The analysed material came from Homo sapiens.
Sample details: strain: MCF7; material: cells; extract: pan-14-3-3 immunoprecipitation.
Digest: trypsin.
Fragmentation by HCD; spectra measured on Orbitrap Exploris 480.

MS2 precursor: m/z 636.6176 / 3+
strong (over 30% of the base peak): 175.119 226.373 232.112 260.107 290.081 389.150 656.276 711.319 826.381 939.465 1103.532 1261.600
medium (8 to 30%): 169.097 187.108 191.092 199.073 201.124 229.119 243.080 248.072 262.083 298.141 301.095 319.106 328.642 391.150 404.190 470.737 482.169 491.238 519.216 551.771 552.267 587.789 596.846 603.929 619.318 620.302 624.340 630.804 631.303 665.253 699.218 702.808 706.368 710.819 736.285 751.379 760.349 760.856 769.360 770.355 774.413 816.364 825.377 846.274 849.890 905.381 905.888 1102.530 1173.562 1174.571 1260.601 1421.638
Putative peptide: VC[+57.0215]EVC[+57.0215]SAYLGLHDNDR
How sure: very strong
Precursor error: +0.4 ppm | Matched intensity: 50% | Bond coverage: 13 of 15 | Order not fixed by the main ion series: V1-C2, N14-D15
Annotation:
ion	m/z
y1+	175.119
int(EV-CO)	201.124
int(EV)	229.119
a2+	232.112
int(C[+57.0215]S)	248.072
b2+	260.107
int(C[+57.0215]E)	290.081
int(C[+57.0215]SA-H2O)	301.095
int(C[+57.0215]SA)	319.106
y5++	328.642
b3+	389.150
y3+	404.190
int(C[+57.0215]SAY)	482.169
y4+	519.216
y9++	551.771
y11++	630.804
y5+	656.276
y12++	710.819
y13++	760.349
y6+	769.360
y14-NH3++	816.364
y7+	826.381
y8+	939.465
y9+	1102.530
y10+	1173.562
y11+	1260.601